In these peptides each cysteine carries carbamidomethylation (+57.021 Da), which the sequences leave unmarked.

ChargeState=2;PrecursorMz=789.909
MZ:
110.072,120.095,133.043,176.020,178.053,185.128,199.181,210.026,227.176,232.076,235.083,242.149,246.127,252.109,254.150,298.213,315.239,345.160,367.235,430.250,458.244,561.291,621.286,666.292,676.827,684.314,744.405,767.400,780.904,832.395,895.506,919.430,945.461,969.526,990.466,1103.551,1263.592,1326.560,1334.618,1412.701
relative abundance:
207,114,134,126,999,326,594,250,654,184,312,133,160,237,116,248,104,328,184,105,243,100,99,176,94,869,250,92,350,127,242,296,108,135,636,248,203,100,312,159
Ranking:
#1 LLACIASR[+10.0083]PGQCGR[+10.0083] - 0.80
#2 other - 0.20
Ions assigned: [(185.128, "y1 +R[+10.0083]"), (242.149, "y2 +G"), (684.314, "y6"), (561.291, "y10++"), (676.827, "y12++ +AC"), (227.176, "b2 +LL"), (298.213, "b3 +A"), (458.244, "b4 +C"), (895.506, "b8"), (1263.592, "y11-H2O"), (199.181, "a2"), (430.250, "a4"), (780.904, "parent-H2O++"), (232.076, "AC internal"), (254.150, "SR[+10.0083] internal"), (345.160, "LAC internal"), (133.043, "imm C(cam)")]

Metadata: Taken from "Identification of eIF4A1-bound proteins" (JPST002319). Sample organism: Homo sapiens. Experimental condition: strain: HEK293; material: cells; extract: streptavidin pulldown; silac mix: light naive cells vs heavy SBP-tagged eIF4A1-expressing cells. Protein digestion was performed with trypsin. Source instrument: Q Exactive.